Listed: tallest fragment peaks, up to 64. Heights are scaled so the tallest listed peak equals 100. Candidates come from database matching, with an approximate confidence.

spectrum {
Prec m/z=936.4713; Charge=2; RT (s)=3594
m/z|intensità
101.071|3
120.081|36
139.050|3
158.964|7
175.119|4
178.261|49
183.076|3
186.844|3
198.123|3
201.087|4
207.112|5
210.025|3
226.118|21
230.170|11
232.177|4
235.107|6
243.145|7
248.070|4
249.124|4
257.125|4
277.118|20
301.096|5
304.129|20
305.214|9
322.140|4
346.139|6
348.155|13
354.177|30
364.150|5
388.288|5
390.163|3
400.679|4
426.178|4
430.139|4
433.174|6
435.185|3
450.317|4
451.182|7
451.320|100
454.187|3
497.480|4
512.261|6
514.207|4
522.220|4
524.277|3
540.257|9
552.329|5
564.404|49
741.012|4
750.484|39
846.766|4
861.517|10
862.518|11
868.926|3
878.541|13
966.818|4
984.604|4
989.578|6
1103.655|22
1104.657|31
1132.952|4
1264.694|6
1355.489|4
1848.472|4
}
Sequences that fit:
- SSFEASC[Carbamidomethyl]PQQWIK[TMTpro]	99%
Cleavages seen: 8 of 12
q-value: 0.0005
Source protein: Cytochrome c oxidase assembly factor 6 homolog (Coa6, Q8BGD8)
Residues the ladder does not order: S1-F3, S6-C7, P8-Q9
Peak assignments:
451.320  y1
564.404  y2
750.484  y3
120.081  imm. F
354.177  PQQ internal
1103.655  y6
226.118  PQ internal
277.118  FE internal
304.129  b3-18
348.155  FEA internal
878.541  y4
862.518  y4-17 13C
861.517  y4-17
305.214  cleaved tag
540.257  PQQW internal
451.182  b4
989.578  y5-17
235.107  SF internal
346.139  SFE-18 internal
433.174  b4-18
552.329  y6^2
207.112  SF-28 internal
364.150  SFE internal
514.207  C[Carbamidomethyl]PQQ internal
322.140  b3
201.087  EA internal
249.124  FE-28 internal
522.220  b5
257.125  QQ internal
248.070  SC[Carbamidomethyl] internal
198.123  PQ-28 internal
435.185  SFEA internal
183.076  EA-18 internal
101.071  imm. Q

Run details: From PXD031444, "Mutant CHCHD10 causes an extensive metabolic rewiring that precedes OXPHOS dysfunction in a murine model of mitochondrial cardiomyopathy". Source organism: Mus musculus. Sample conditions: material: heart. Proteolytic enzyme: trypsin. Acquisition details: instrument Orbitrap Fusion Lumos, fragmentation HCD.